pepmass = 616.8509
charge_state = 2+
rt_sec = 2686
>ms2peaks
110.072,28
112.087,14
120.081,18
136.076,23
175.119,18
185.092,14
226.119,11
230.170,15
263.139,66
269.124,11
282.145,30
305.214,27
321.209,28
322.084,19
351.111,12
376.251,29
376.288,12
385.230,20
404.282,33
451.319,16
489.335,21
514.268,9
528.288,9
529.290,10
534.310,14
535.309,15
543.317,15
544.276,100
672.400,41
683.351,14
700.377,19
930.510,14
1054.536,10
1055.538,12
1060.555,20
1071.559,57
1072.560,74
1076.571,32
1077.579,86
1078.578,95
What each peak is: 263.139 is y2 +PF; 544.276 is y5 +PPS; 700.377 is y6 +R; 404.282 is b1 +[TMTpro]-V; 534.310 is b7++; 683.351 is y6-NH3; 672.400 is b3-NH3; 385.230 is b4-NH3++; 376.288 is a1; 282.145 is int(PPS); 112.087 is R-NH3 immonium; 120.081 is F immonium; 305.214 is intact tag
Rank 1: [TMTpro]-VERPPSPF (98%)
Modified residues: a TMTpro tag on the N-terminus
Elemental formula: C51[13C]7H90N12[15N]2O15
Precursor error: -1.1 ppm
Intensity explained: 37%
Backbone bonds with an ion: 5 of 7
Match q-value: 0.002
From protein: E3 ubiquitin-protein ligase CBL (CBL, P22681)
Cleavage: one end was not made by the enzyme

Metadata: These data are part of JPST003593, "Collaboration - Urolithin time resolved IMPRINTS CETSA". Source organism: Homo sapiens. Proteolysis: trypsin. MS/MS on Q Exactive, fragmentation by HCD.